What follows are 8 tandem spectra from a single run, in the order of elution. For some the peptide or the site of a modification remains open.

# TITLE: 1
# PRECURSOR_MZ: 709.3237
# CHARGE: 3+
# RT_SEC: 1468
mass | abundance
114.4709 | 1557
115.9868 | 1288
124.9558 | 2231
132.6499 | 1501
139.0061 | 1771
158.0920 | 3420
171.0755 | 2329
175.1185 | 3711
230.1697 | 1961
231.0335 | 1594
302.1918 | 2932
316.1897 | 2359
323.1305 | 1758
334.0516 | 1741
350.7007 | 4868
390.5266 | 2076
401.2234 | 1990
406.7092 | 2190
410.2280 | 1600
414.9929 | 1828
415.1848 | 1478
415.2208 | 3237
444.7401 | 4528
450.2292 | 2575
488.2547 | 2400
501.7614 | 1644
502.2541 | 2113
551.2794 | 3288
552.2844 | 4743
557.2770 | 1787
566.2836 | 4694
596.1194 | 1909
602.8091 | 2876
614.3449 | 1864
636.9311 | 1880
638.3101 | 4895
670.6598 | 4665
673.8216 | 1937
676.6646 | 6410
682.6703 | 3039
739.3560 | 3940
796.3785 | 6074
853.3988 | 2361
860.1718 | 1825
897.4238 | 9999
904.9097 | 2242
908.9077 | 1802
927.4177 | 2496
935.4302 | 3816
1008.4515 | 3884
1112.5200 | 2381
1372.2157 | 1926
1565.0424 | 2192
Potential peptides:
#1 [TMT6plex]-SRTGS[Phospho]ESSQTGTSTTSSR (confidence 0.90)
Assigned peaks:
  158.0920 y1-NH3
  175.1185 y1
  230.1697 intact tag
  316.1897 b4++
  350.7007 b5-H3PO4++
  415.2208 b6-H3PO4++
  450.2292 y4
  502.2541 b8-H3PO4++
  551.2794 y5
  566.2836 b9-H3PO4++
  614.3449 b4-NH3
  638.3101 y6
  676.6646 precursor-H3PO4+++
  739.3560 y7
  796.3785 y8
  897.4238 y9
  927.4177 b6
  1008.4515 y10-NH3
  1112.5200 y11

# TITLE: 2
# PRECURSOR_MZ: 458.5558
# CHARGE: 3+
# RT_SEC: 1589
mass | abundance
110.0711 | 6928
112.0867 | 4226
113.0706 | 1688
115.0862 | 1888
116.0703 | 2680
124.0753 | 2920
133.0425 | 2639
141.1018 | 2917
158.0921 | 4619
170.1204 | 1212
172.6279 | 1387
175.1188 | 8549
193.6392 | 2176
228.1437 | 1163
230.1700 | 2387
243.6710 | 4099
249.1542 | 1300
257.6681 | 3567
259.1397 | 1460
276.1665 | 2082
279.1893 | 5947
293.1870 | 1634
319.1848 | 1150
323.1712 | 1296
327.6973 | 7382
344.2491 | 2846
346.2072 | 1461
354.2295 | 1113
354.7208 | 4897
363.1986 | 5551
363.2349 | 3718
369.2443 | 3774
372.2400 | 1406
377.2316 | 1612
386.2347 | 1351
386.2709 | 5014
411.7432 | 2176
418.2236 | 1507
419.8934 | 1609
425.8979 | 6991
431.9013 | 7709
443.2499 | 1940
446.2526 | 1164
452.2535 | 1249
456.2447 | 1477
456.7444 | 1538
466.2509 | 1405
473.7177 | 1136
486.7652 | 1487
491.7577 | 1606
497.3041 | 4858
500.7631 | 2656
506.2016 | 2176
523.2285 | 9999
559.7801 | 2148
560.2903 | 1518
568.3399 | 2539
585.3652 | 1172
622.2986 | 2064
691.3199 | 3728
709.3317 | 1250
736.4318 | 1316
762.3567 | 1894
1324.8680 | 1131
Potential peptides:
#1 [TMT6plex]-RQAS[Phospho]VC[Carbamidomethyl]STR (confidence 0.99)
Assigned peaks:
  112.0867 imm R-NH3
  133.0425 imm C(cam)
  158.0921 y1-NH3
  175.1188 y1
  193.6392 b1++
  230.1700 intact tag
  249.1542 b2-NH3++
  257.6681 b2++
  259.1397 y2-NH3
  276.1665 y2
  293.1870 b3++
  327.6973 b4-H3PO4++
  363.1986 y3
  377.2316 b5-H3PO4++
  386.2709 b1
  425.8979 precursor-H3PO4+++
  497.3041 b2-NH3
  500.7631 b7-H3PO4++
  506.2016 y4-NH3
  523.2285 y4
  568.3399 b3-NH3
  585.3652 b3
  622.2986 y5
  691.3199 y6-H3PO4
  762.3567 y7-H3PO4

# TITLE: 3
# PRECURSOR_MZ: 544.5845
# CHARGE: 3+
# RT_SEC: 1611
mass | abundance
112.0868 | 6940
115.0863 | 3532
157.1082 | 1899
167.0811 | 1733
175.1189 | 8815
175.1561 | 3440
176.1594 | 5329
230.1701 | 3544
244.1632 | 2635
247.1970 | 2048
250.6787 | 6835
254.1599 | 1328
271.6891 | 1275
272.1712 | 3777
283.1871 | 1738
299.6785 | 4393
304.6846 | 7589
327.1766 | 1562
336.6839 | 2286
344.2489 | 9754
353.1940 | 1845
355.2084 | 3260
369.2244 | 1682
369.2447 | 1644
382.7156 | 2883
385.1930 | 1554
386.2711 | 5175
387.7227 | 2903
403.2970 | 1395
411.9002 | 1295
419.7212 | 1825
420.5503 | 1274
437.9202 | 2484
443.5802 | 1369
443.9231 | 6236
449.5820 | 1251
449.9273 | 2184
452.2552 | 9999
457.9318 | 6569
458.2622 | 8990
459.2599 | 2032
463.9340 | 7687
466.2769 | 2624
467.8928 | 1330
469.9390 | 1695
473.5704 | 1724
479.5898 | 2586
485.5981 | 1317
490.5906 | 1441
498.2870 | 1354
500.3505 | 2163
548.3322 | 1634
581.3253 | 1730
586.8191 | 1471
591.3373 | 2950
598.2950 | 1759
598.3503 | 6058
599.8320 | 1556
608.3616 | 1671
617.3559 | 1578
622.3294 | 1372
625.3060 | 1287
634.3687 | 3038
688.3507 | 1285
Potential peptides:
#1 [TMT6plex]-RPDT[Phospho]T[Phospho]APLTDR (confidence 0.40)
#2 [TMT6plex]-RPDTT[Phospho]APLT[Phospho]DR (confidence 0.35)
#3 [TMT6plex]-RPDT[Phospho]TAPLT[Phospho]DR (confidence 0.10)
The peaks do not settle the modification site.
Assigned peaks, assuming the first:
  112.0868 imm R-NH3
  157.1082 y1-H2O
  175.1189 y1
  230.1701 intact tag
  299.6785 b3++
  336.6839 y6++
  386.2711 b1
  581.3253 b3-NH3
  598.3503 b3

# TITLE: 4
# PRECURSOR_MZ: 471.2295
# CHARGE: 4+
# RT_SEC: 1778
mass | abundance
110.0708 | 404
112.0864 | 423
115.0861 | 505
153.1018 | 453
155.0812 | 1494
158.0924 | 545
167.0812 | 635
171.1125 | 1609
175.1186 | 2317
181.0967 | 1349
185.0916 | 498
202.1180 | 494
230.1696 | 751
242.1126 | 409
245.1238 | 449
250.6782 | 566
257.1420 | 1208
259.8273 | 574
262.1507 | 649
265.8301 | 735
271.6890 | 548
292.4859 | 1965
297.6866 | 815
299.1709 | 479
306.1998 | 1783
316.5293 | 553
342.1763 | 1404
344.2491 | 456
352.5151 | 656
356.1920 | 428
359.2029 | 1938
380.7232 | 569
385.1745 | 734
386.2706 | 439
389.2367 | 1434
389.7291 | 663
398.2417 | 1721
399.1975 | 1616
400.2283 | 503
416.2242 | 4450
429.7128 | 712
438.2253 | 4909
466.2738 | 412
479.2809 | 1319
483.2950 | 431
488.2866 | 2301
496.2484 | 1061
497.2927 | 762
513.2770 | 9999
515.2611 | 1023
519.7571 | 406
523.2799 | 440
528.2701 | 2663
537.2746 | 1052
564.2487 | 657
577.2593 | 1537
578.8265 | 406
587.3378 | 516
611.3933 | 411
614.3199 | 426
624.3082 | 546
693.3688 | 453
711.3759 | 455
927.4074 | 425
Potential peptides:
#1 [TMT6plex]-RRS[Phospho]PS[Phospho]PTPTPGPSR (confidence 0.70)
#2 [TMT6plex]-RRS[Phospho]PSPT[Phospho]PTPGPSR (confidence 0.30)
The peaks do not settle the modification site.
Assigned peaks, assuming the first:
  112.0864 imm R-NH3
  155.0812 PG internal
  158.0924 y1-NH3
  167.0812 PS-H2O internal
  175.1186 y1
  185.0916 PS internal
  230.1696 intact tag
  242.1126 GPS internal
  245.1238 y2-NH3
  257.1420 y5++
  262.1507 y2
  271.6890 b2++
  306.1998 b3-H3PO4++
  342.1763 y3-NH3
  356.1920 y7++
  359.2029 y3
  386.2706 b1
  399.1975 y4-NH3
  416.2242 y4
  438.2253 b5-H3PO4++
  496.2484 y5-NH3
  513.2770 y5
  537.2746 b7-H3PO4++
  577.2593 b7-H2O++
  611.3933 b3-H3PO4
  614.3199 y6
  693.3688 y7-H2O
  711.3759 y7

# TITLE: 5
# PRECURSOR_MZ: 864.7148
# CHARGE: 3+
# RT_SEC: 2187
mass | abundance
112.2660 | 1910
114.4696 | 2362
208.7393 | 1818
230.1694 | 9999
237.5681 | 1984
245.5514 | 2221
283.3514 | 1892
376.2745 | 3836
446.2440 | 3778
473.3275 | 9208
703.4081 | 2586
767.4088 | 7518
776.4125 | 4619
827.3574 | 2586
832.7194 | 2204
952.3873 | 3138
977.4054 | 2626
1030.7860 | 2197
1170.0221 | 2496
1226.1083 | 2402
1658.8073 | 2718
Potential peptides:
#1 [TMT6plex]-TDC[Carbamidomethyl]SSGDASRPSSDNADS[Phospho]PK[TMT6plex] (confidence 0.45)
#2 [TMT6plex]-TDC[Carbamidomethyl]SSGDASRPSS[Phospho]DNADSPK[TMT6plex] (confidence 0.05)
#3 [TMT6plex]-TDC[Carbamidomethyl]SSGDAS[Phospho]RPSSDNADSPK[TMT6plex] (confidence 0.05)
#4 another sequence or form (confidence 0.45)
The peaks do not settle the modification site.
Assigned peaks, assuming the first:
  230.1694 intact tag
  376.2745 y1
  446.2440 b2
  473.3275 y2
  952.3873 b7

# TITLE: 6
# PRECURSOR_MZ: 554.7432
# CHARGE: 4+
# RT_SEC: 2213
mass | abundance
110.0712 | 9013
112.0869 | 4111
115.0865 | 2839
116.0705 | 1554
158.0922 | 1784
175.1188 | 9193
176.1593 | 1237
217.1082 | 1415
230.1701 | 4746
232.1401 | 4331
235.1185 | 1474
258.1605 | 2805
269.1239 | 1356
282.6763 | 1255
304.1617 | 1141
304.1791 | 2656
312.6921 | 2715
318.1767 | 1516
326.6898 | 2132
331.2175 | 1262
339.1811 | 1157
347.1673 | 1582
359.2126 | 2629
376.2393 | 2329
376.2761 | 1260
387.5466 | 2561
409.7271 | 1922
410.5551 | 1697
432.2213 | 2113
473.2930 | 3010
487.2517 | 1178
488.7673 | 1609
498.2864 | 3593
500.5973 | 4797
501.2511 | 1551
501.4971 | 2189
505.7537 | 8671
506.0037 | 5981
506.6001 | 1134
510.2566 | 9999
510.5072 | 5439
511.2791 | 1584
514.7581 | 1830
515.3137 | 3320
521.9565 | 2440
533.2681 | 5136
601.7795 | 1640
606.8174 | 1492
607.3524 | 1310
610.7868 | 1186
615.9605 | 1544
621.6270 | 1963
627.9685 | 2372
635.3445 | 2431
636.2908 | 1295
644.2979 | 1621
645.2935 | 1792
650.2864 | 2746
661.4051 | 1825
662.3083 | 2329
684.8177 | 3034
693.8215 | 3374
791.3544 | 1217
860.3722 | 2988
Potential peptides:
#1 [TMT6plex]-ERHPS[Phospho]WRS[Phospho]EETQER (confidence 0.99)
Assigned peaks:
  110.0712 imm H
  112.0869 imm R-NH3
  158.0922 y1-NH3
  175.1188 y1
  230.1701 intact tag
  258.1605 b2++
  304.1617 y2
  318.1767 b3-NH3++
  326.6898 b3++
  331.2175 a1
  359.2126 b1
  409.7271 b5-H3PO4++
  432.2213 y3
  498.2864 b2-NH3
  515.3137 b2
  533.2681 y4
  601.7795 y9-H3PO4++
  635.3445 b3-NH3
  644.2979 y5-H2O
  662.3083 y5
  791.3544 y6
  860.3722 y7-H3PO4

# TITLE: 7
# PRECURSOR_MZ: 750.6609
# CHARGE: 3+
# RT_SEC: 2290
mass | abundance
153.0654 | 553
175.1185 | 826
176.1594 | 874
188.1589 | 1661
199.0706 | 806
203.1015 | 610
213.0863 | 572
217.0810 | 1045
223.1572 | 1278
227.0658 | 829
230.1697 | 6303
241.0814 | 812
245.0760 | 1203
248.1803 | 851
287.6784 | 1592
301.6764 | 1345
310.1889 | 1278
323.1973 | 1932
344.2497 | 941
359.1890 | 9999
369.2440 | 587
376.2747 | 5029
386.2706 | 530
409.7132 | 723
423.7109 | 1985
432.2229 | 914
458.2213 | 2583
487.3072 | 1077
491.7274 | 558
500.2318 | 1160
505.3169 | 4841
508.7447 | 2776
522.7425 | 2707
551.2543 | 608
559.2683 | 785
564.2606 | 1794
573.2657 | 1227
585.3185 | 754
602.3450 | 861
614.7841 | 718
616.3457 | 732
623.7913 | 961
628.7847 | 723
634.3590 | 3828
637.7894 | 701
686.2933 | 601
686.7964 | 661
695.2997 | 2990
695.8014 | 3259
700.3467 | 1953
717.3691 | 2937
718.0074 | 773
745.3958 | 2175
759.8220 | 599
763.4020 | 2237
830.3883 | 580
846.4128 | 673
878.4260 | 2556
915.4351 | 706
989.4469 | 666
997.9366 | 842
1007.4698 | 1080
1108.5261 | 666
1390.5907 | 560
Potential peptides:
#1 [TMT6plex]-RSEDES[Phospho]ETEDEEEK[TMT6plex] (confidence 0.99)
Assigned peaks:
  199.0706 SE-H2O internal
  217.0810 SE internal
  227.0658 ED-H2O internal
  230.1697 intact tag
  245.0760 ED internal
  301.6764 b3++
  359.1890 b4++
  376.2747 y1
  386.2706 b1
  423.7109 b5++
  458.2213 b6-H3PO4++
  487.3072 y2-H2O
  505.3169 y2
  522.7425 b7-H3PO4++
  573.2657 b8-H3PO4++
  585.3185 b3-NH3
  602.3450 b3
  616.3457 y3-H2O
  634.3590 y3
  637.7894 b9-H3PO4++
  695.2997 b10-H3PO4++
  695.8014 b10-H3PO4++ iso1
  700.3467 b4-NH3
  717.3691 b4
  718.0074 precursor-H3PO4+++
  745.3958 y4-H2O
  759.8220 b11-H3PO4++
  763.4020 y4
  846.4128 b5
  878.4260 y5
  915.4351 b6-H3PO4
  1007.4698 y6
  1108.5261 y7

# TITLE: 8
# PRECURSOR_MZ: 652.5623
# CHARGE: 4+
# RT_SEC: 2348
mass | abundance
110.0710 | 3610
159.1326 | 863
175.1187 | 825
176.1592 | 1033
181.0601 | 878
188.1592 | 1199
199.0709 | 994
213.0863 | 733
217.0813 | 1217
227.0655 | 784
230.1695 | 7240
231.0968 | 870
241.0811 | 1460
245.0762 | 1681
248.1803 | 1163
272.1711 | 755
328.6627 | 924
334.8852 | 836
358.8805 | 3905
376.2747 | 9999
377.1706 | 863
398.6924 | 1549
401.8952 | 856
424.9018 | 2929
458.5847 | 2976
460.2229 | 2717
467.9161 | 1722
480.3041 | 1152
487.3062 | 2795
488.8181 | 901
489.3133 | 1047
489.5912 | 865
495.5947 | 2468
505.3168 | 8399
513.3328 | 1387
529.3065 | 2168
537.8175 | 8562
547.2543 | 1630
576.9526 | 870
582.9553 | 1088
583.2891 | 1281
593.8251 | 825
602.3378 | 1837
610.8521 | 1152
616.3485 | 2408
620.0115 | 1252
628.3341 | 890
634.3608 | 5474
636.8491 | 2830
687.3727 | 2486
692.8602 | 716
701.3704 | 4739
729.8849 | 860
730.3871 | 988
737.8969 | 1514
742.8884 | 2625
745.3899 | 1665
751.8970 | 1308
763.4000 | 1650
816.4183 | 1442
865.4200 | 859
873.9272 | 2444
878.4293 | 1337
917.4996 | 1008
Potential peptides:
#1 [TMT6plex]-K[TMT6plex]RSEDES[Phospho]ETEDEEEK[TMT6plex] (confidence 0.99)
Assigned peaks:
  199.0709 SE-H2O internal
  213.0863 ET-H2O internal
  217.0813 SE internal
  227.0655 ED-H2O internal
  230.1695 intact tag
  231.0968 ET internal
  245.0762 ED internal
  358.8805 b5+++
  376.2747 y1
  401.8952 b6+++
  480.3041 b4++
  487.3062 y2-H2O
  505.3168 y2
  529.3065 b5-NH3++
  537.8175 b5++
  593.8251 b6-NH3++
  602.3378 b6++
  616.3485 y3-H2O
  634.3608 y3
  636.8491 b7-H3PO4++
  701.3704 b8-H3PO4++
  745.3899 y4-H2O
  751.8970 b9-H3PO4++
  763.4000 y4
  816.4183 b10-H3PO4++
  873.9272 b11-H3PO4++
  878.4293 y5

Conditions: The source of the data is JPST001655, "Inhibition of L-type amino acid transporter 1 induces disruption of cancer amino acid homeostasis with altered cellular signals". Species sampled: Homo sapiens. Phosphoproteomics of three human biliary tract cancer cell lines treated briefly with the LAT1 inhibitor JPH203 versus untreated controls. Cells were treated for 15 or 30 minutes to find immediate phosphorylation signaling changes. The sample: material: biliary tract cancer cells; strain: KKU-100; time: 30 min; extract: Fe(III)-IMAC phosphopeptide enrichment. Proteins were digested with trypsin. Recorded on Q Exactive.